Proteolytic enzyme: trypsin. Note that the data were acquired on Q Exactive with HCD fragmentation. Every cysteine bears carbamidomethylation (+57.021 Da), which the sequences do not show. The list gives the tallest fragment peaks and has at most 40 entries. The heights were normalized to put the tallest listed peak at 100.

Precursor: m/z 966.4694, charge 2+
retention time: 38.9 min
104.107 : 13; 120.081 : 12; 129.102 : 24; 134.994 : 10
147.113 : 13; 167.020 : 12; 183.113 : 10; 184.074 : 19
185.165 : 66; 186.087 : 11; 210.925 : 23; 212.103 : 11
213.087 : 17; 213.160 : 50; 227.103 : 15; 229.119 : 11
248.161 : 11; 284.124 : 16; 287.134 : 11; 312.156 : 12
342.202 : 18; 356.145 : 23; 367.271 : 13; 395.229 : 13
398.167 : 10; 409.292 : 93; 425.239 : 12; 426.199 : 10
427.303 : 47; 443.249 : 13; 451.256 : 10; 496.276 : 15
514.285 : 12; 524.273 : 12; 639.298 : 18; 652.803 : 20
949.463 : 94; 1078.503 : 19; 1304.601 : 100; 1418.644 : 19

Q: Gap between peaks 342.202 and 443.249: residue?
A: The gap equals 101.047 and corresponds to threonine (T), which has a residue mass of 101.048.

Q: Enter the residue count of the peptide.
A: 17 amino acid residues.

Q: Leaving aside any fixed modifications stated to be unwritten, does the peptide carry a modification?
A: No, nothing to report.

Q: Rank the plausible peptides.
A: LVETANPEEPNVDEFTK
Reliability: 99%

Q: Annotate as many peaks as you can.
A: imm(F) 120.08 | y1-H2O 129.10 | y1 147.11 | a2 185.17 | int. AN 186.09 | int. NP 212.10 | b2 213.16 | int. PE 227.10 | int. VE 229.12 | y2 248.16 | int. TAN 287.13 | b3 342.20 | int. PEE 356.15 | y3 395.23 | b4-H2O 425.24 | int. PNVD 426.20 | b4 443.25 | b5-H2O 496.28 | b5 514.29 | y4 524.27 | y5 639.30 | y11²⁺ 652.80 | y8 949.46 | y9 1078.50 | y11 1304.60 | y12 1418.64

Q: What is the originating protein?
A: TPR_REGION domain-containing protein (A0A1I8GXB9), residues 17 to 33 (not unique: other genes encoding it, 2).

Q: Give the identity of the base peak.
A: That's y11 at m/z 1304.601, in other words the last 11 residues (PEEPNVDEFTK), charge 1+.

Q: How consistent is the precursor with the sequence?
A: The calculated m/z comes out at 966.4653, for an error of +4.3 ppm.